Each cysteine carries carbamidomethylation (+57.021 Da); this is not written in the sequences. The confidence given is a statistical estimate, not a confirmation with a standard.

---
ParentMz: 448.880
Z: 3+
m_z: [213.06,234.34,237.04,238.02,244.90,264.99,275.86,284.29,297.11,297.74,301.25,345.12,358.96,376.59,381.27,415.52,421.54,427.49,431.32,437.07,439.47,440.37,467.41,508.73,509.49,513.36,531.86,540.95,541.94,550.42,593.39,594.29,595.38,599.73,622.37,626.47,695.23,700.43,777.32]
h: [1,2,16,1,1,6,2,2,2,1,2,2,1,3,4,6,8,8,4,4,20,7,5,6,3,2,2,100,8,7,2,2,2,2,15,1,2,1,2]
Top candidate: TYM[+15.9949]RPSPDFSK
Confidence in the match: 0.99
Mods: oxidation on M3
Formula: C59H89N15O19S
Calculated mass: 1343.6180 Da
Share of listed intensity explained: 57%
Bond coverage: 7 of 10
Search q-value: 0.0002
Source protein: Tyrosyl-DNA phosphodiesterase 1 (TDP1, Q9NUW8)
Peak identities: {"y2": 234.34, "y3": 381.27, "y5": 593.39, "y8^2": 467.41, "y9^2": 540.95, "y10^2": 622.37, "b2": 264.99, "b10^2": 599.73, "a2": 237.04}

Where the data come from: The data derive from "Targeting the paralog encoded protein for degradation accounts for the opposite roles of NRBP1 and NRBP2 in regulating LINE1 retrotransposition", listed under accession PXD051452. Taxonomy: Homo sapiens. Conditions of this sample: strain: MCF-7; material: cells; extract: immunoprecipitate, in-gel trypsin digest. Digestion protease: trypsin. Fragments were measured at unit resolution, so match them within 0.5 m/z.